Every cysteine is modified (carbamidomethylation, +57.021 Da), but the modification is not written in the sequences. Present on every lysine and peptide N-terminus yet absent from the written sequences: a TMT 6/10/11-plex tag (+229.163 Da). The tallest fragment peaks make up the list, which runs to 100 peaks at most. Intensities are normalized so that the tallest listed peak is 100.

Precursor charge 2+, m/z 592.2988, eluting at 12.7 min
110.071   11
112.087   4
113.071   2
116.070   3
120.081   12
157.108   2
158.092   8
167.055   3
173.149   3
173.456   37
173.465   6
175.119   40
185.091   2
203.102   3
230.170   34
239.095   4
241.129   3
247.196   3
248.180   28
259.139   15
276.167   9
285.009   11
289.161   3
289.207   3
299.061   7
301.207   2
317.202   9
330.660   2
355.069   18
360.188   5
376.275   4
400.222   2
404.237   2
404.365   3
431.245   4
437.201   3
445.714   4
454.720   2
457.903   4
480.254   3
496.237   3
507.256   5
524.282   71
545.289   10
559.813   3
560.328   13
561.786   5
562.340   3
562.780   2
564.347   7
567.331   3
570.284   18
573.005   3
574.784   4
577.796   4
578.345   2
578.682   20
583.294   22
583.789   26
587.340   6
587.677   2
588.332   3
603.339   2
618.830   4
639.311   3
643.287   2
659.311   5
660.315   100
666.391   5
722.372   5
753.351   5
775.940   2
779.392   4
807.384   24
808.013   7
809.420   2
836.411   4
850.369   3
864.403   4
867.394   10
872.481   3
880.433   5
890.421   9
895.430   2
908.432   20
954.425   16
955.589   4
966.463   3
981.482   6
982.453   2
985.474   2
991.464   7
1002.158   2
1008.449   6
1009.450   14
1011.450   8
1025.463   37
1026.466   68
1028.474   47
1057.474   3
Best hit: SNNDFTTR [99%]
Mods: only the fixed ones; Theoretical neutral mass: 1182.5832 Da; Precursor mass error: -0.1 ppm; Bonds covered: 7 of 7
Identified fragments: imm R-NH3 = 112.087, imm F = 120.081, y1-H2O = 157.108, y1-NH3 = 158.092, y1 = 175.119, int(TT-H2O) = 185.091, int(TT) = 203.102, whole tag = 230.170, y2-NH3 = 259.139, y2 = 276.167, a1 = 289.207, b1 = 317.202, y3-NH3 = 360.188, b2 = 431.245, y4-NH3 = 507.256, y4 = 524.282, b3 = 545.289, prec-H2O++ = 583.294, prec-NH3++ = 583.789, y5 = 639.311, b4-NH3 = 643.287, b4 = 660.315, y6 = 753.351, a5 = 779.392, b5 = 807.384, y7-NH3 = 850.369, y7 = 867.394, a6 = 880.433, b6-H2O = 890.421, b6 = 908.432, b7-H2O = 991.464

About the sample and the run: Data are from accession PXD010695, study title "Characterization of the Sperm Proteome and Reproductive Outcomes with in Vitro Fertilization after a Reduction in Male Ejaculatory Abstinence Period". The analysed material came from Homo sapiens. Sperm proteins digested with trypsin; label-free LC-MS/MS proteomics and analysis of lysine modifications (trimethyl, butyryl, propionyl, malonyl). Enzyme used for proteolysis: trypsin. Mass spectrometer: Orbitrap Fusion. Fragmentation method: HCD.